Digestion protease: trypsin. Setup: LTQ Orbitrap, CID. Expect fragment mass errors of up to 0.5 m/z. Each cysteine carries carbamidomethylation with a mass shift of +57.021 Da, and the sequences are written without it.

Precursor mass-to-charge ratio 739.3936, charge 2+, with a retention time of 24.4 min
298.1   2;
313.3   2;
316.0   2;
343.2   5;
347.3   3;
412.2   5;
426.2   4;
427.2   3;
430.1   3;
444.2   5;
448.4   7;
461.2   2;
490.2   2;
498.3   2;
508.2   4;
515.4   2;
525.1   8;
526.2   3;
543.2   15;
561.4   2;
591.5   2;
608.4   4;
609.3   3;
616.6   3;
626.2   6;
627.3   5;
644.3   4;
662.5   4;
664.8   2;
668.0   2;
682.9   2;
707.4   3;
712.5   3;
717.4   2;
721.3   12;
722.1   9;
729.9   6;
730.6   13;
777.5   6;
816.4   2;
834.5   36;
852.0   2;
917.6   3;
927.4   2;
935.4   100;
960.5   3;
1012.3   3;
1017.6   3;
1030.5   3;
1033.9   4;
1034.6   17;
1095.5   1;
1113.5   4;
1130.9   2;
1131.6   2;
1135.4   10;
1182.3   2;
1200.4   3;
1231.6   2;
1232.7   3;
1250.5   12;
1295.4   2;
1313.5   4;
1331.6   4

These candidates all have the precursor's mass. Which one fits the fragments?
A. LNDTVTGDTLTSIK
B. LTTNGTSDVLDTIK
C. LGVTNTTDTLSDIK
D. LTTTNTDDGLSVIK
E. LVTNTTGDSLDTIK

Candidate A, LNDTVTGDTLTSIK. Series b and y, matched ions: 21 for A, 5 for B, 2 for C, 4 for D and 3 for E.

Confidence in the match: secure
Fragment annotation: 347.3 y3 | 448.4 y4 | 561.4 y5 | 662.5 y6 | 777.5 y7 | 834.5 y8 | 935.4 y9 | 1034.6 y10 | 1135.4 y11 | 1250.5 y12 | 682.9 y13++ | 343.2 b3 | 444.2 b4 | 543.2 b5 | 1030.5 b10 | 1131.6 b11 | 1331.6 b13 | 1017.6 y10-NH3 | 1232.7 y12-H2O | 426.2 b4-H2O | 525.1 b5-H2O | 1113.5 b11-H2O | 730.6 prec-H2O++